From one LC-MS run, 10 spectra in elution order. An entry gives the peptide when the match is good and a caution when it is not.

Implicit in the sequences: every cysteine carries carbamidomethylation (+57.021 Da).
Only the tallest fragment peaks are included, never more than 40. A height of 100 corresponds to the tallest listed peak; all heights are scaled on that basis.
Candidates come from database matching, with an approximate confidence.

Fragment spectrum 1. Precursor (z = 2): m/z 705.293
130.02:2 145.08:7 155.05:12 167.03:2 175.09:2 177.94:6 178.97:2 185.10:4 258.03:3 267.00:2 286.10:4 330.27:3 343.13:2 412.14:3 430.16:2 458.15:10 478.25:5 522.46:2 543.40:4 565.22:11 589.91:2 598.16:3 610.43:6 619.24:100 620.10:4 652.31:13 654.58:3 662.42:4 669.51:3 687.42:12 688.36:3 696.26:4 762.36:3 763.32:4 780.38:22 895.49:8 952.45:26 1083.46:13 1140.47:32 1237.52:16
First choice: TAPGMGDQSGCYR[+10.0083]
P(correct): 99%
Fragment ions:
145.08: a2
155.05: b2-H2O
185.10: y1
330.27: y2-H2O
430.16: a5
458.15: b5
565.22: y4
619.24: y11++
652.31: y5
696.26: prec-H2O++
762.36: y6-H2O
763.32: y6-NH3
780.38: y6
895.49: y7
952.45: y8
1083.46: y9
1140.47: y10
1237.52: y11

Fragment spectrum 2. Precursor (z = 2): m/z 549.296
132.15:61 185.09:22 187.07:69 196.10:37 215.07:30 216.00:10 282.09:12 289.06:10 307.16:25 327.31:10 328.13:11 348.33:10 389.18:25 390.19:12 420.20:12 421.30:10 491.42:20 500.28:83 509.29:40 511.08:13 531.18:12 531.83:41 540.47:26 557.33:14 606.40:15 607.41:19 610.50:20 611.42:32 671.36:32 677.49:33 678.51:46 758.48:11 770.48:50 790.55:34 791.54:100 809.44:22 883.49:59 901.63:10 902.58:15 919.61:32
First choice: TLLVNCQNK[+8.0142]
P(correct): 98%
Fragment ions:
187.07: a2
215.07: b2
328.13: b3
540.47: prec-H2O++
557.33: y4
671.36: y5
770.48: y6
883.49: y7

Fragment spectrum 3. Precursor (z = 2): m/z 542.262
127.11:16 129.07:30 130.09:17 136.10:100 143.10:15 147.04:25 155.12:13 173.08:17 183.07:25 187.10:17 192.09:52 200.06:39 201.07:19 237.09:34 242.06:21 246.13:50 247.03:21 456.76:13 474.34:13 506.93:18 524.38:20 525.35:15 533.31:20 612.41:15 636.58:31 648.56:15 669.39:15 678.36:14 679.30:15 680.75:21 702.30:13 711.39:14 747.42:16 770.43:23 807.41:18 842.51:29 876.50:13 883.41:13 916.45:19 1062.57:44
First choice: not identified

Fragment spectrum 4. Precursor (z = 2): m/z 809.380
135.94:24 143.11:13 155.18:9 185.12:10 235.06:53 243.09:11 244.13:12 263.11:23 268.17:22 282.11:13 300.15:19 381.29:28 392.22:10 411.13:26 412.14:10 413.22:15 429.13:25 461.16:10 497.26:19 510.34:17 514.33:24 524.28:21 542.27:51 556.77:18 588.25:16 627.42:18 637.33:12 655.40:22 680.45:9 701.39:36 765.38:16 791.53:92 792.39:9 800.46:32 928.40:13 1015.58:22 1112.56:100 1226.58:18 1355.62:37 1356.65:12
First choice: YVENPSQVLNCER[+10.0083]
P(correct): 99%
Fragment ions:
185.12: y1
235.06: a2
263.11: b2
392.22: b3
556.77: y9++
588.25: y4
701.39: y5
928.40: y7
1015.58: y8
1112.56: y9
1226.58: y10
1355.62: y11
1356.65: y11 iso1

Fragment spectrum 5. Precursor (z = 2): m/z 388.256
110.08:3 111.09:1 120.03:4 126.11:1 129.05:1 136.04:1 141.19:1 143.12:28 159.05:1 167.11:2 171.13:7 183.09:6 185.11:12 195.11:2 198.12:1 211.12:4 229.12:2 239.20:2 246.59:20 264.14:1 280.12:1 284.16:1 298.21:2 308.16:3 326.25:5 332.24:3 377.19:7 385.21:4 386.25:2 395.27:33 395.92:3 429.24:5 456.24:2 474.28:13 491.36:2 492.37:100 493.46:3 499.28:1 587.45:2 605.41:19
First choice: GLLPPLR[+10.0083]
P(correct): 98%
Fragment ions:
143.12: a2
167.11: y1-H2O
171.13: b2
185.11: y1
246.59: y4++
298.21: y2
377.19: y3-H2O
395.27: y3
474.28: y4-H2O
492.37: y4
493.46: y4 iso1
605.41: y5

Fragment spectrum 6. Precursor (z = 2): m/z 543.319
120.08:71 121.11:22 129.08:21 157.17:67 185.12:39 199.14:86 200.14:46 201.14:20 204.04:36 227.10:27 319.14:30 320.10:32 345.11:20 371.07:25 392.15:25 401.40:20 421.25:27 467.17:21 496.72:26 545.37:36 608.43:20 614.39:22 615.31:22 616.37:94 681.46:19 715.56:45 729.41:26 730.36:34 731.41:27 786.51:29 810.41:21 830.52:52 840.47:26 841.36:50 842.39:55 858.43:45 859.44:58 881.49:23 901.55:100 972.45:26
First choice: ALADVATVLGR
P(correct): 90%
Fragment ions:
157.17: a2
185.12: b2
345.11: y3
371.07: b4
545.37: y5
614.39: a7
616.37: y6
715.56: y7
830.52: y8
901.55: y9

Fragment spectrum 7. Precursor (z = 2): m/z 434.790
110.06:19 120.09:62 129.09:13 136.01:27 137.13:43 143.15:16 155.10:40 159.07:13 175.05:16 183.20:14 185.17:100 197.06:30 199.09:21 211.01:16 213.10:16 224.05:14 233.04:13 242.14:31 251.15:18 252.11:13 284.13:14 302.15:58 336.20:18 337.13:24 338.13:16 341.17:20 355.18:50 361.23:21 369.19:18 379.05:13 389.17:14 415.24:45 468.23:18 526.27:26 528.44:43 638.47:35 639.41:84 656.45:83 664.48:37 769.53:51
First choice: VIQLLFK[+8.0142]
P(correct): 99%
Fragment ions:
120.09: Imm-F
137.13: y1-H2O
155.10: y1
185.17: a2
213.10: b2
284.13: y2-H2O
302.15: y2
341.17: b3
415.24: y3
528.44: y4
656.45: y5
769.53: y6

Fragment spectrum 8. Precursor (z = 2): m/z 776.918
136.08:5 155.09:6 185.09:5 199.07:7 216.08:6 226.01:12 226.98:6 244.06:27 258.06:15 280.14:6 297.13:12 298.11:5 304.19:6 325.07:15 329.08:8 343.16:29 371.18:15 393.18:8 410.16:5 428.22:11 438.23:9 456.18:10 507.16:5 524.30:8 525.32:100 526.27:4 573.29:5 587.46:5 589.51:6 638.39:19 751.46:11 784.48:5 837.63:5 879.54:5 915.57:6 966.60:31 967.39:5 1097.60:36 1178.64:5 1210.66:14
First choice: ENVIMSQILPCIK[+8.0142]
P(correct): 99%
Fragment ions:
155.09: y1
216.08: a2
226.01: b2-H2O
244.06: b2
325.07: b3-H2O
343.16: b3
410.16: y3-H2O
428.22: y3
438.23: b4-H2O
456.18: b4
525.32: y4
526.27: y4 iso1
587.46: b5
638.39: y5
751.46: y6
784.48: b7-H2O
879.54: y7
915.57: b8
966.60: y8
1097.60: y9
1210.66: y10

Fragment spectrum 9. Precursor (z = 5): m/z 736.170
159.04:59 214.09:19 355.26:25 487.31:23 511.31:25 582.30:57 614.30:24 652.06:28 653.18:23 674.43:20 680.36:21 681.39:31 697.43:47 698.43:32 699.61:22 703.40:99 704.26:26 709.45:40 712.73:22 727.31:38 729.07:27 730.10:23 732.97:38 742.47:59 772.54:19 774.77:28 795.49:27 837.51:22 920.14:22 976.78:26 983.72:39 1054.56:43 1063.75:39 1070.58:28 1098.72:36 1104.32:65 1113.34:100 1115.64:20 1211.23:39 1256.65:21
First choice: LGVHPLSCHGWVLGEHGDSSVPVWSGMNVAGVSLK[+8.0142]
P(correct): 90%
Fragment ions:
159.04: Imm-W
355.26: y3
511.31: y5
582.30: y6
680.36: b19+++
681.39: y7
709.45: b20+++
729.07: b13++
742.47: b21+++
774.77: b22+++
795.49: y8
976.78: b18++
983.72: y10
1054.56: b20-H2O++
1063.75: b20++
1070.58: y11
1104.32: b21-H2O++
1113.34: b21++
1211.23: b23++
1256.65: y12

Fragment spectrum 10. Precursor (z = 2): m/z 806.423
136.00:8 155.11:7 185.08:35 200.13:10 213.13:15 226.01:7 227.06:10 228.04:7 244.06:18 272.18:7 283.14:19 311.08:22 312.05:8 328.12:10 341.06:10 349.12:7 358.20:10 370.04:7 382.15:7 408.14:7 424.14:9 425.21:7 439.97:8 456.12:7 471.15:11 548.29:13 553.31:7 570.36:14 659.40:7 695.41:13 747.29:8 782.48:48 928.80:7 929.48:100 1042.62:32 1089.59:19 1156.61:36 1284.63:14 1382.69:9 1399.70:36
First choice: LVDQNIFSFYLSR[+10.0083]
P(correct): 99%
Fragment ions:
136.00: Imm-Y
185.08: y1 or a2
213.13: b2
272.18: y2
328.12: b3
548.29: y4
553.31: b5-NH3
570.36: b5
695.41: y5
782.48: y6
929.48: y7
1042.62: y8
1156.61: y9
1284.63: y10
1382.69: y11-NH3
1399.70: y11

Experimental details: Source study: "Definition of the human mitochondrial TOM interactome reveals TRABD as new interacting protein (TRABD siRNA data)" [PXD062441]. The sample was taken from Homo sapiens. Proteolysis was carried out with trypsin. Acquisition: HCD on Orbitrap Ascend. The fragment scans are low resolution (about ±0.5 m/z).